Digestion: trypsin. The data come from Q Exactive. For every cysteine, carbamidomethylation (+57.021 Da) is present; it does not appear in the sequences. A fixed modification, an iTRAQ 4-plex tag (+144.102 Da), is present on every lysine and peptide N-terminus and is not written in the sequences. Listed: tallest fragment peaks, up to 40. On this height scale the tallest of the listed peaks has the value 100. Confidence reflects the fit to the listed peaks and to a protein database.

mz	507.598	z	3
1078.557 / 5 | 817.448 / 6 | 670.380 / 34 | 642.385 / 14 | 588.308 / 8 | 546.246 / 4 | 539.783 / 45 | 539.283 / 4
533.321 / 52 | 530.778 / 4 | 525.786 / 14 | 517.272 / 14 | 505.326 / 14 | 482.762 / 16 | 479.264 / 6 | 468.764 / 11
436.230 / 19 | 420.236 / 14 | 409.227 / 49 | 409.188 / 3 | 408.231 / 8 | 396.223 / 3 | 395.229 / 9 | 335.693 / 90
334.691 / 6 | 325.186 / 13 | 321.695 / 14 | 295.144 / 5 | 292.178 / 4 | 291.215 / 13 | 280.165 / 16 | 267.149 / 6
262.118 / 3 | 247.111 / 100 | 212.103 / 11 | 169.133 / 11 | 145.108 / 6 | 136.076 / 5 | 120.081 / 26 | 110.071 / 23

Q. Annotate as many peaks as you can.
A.
| m/z | ion |
|---|---|
| 247.111 | y2 +PM |
| 292.178 | b1 +F |
| 420.236 | b3 +AG |
| 533.321 | b4 +L |
| 670.380 | b5 +H |
| 335.693 | b5^2 |
| 817.448 | b6 +F |
| 409.227 | b6^2 |
| 482.762 | b7^2 +F |
| 1078.557 | b8 +N |
| 539.783 | b8^2 |
| 588.308 | b9^2 +P |
| 530.778 | b8-18^2 |
| 505.326 | a4 |
| 642.385 | a5 |
| 212.103 | int. NP |
| 262.118 | int. FN |
| 267.149 | int. FF-28 |
| 295.144 | int. FF |
| 409.188 | int. FFN |
| 546.246 | int. HFFN |
| 110.071 | immonium H |
| 120.081 | immonium F |
| 145.108 | whole tag |

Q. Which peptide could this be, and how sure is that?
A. FAGLHFFNPVPM
P(correct): 99%
Alternative assignments: n/a